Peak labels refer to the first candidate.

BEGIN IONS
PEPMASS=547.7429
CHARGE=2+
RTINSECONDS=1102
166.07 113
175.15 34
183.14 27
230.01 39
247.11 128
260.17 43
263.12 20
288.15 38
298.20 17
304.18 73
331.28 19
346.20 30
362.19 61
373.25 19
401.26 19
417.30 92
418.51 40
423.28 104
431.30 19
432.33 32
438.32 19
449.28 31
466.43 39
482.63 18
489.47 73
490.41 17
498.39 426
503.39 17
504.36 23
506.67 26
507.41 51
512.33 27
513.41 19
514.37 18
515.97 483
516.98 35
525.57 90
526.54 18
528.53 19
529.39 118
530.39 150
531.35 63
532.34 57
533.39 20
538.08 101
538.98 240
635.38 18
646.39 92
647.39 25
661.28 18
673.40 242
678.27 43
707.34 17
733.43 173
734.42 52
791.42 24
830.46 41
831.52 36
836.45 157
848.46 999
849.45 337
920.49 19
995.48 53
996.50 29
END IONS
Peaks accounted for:
175.15: y1
304.18: y2
417.30: y3
646.39: y5
733.43: y6
848.46: y7
995.48: y8
498.39: y8^2
247.11: b2
362.19: b3
449.28: b4
678.27: b6
791.42: b7
830.46: y7-18
538.98: precursor-18^2
647.39: y5 13C
734.42: y6 13C
849.45: y7 13C
996.50: y8 13C
Plausible peptides: {"VM(+15.99)DSNDIER": "secure, 99%"}
PTMs: oxidation on M2; Elemental formula: C42H71N13O19S; Error: +0.2 ppm; Share of listed intensity explained: 53%; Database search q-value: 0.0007; Observed mass: 1093.471 Da

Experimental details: Cell pellets sonicated, proteins separated by SDS-PAGE with in-gel digestion, or S-Trap plus basic pH reversed-phase fractionation for pairwise pellets; supernatants enriched with StrataClean beads then gel. C18 nanoLC, CID data-dependent MS/MS on LTQ Orbitrap, Velos Pro or Elite. Sample details: medium: YCFA medium. Digestion: trypsin. Fragmentation by CID. Fragment masses are of low resolution, good to about 0.5 m/z.